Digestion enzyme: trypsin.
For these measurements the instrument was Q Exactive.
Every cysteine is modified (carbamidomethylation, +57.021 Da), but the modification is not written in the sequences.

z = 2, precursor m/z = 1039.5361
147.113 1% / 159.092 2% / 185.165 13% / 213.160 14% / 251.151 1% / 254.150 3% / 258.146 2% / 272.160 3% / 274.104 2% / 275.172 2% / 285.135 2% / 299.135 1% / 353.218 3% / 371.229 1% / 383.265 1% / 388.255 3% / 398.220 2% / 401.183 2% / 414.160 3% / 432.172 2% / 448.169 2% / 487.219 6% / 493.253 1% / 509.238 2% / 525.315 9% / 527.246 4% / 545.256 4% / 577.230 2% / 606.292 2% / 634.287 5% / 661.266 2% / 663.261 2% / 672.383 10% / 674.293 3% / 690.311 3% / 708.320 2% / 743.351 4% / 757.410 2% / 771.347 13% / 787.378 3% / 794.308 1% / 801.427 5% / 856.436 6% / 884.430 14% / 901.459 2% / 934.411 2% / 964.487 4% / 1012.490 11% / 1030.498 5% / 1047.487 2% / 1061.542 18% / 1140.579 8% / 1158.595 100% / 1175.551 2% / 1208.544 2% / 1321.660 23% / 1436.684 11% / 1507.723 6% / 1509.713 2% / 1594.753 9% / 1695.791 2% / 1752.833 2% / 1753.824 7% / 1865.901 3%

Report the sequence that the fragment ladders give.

The 2+ precursor ion, m/z 1039.5361, has neutral mass 2077.058 Da.

The y-ion series, read from the C-terminus, with a start of 19.018 (water plus a proton):
y1 147.113: +128.095 = K
y2 275.172: +128.059 = Q
y3 388.255: +113.083 = L/I
y4 525.315: +137.060 = H
y5 672.383: +147.068 = F
y6 801.427: +129.044 = E
y7 964.487: +163.060 = Y
y8 1061.542: +97.055 = P
y9 1158.595: +97.053 = P
y10 1321.660: +163.065 = Y
y11 1436.684: +115.024 = D
y12 1507.723: +71.039 = A
y13 1594.753: +87.030 = S
y14 1695.791: +101.038 = T
y16 1865.901: +170.110 = perhaps A + V, or G + L/I (order unknown)
Mass difference, last y ion to MH+: 212.16 = perhaps L/I + V (order unknown)

Beginning at a proton (1.007), read the b ions from the N-terminus:
b2 213.160: +212.153 = perhaps L/I + V (order unknown)
b4 383.265: +170.105 = perhaps A + V, or G + L/I (order unknown)
b? 757.410: +374.145 = residues not identified by this step

Combined: {212.153}{170.105}TSADYPPYEFHLQK. These steps give only the mass of each gap. Read L as L or I.

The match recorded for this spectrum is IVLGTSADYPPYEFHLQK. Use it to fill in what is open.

The gap of 212.153 is IV, calculated 212.152.
The gap of 170.105 is LG, calculated 170.106.
Its calculated mass is 2077.052 Da, and the precursor gives 2077.058.

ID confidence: high, 99%
Labelled peaks: 147.113 y1; 275.172 y2; 388.255 y3; 525.315 y4; 672.383 y5; 801.427 y6; 964.487 y7; 1061.542 y8; 1158.595 y9; 1321.660 y10; 1436.684 y11; 1507.723 y12; 1594.753 y13; 1695.791 y14; 1752.833 y15; 1865.901 y16; 213.160 b2; 383.265 b4; 757.410 b8; 258.146 y2-NH3; 371.229 y3-NH3; 1140.579 y9-H2O; 185.165 a2; 251.151 internal HL; 254.150 internal LGT-H2O; 272.160 internal LGT; 274.104 internal SAD; 285.135 internal FH; 398.220 internal FHL; 487.219 internal PPYE; 634.287 internal PPYEF; 674.293 internal PYEFH; 771.347 internal PPYEFH; 787.378 internal PYEFHL